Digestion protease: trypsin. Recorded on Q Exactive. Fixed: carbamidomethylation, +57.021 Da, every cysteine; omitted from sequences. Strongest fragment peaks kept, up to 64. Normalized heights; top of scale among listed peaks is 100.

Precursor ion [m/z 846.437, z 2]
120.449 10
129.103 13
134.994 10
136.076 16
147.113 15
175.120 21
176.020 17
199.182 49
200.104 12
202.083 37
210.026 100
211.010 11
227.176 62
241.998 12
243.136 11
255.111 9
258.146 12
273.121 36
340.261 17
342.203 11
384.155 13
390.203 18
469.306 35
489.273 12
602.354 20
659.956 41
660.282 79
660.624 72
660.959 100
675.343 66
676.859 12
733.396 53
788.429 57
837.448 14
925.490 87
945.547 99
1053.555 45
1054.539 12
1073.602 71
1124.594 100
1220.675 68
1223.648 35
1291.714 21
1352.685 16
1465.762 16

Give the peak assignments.
ion	m/z
y1 +K	147.113
y3 +DQ	390.203
y4 +V	489.273
y5 +L	602.354
y8 +PFV	945.547
y10 +GA	1073.602
y11 +F	1220.675
y12 +A	1291.714
b2 +NS	202.083
b3 +A	273.121
y1-H2O	129.103
y2-NH3	258.146
b3-H2O	255.111
b4-NH3	384.155
prec-H2O^2+	837.448

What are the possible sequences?
NSAQAFGAPFVLVDQK (near certain, 99%)
Apparently also in the isolation window: LILEVAQHLGENTVR (2+, m/z 846.48): y1 175.120, b2 227.176, b3 340.261, b4 469.306, y6 675.343, y7 788.429, y8 925.490, y9 1053.555, y10 1124.594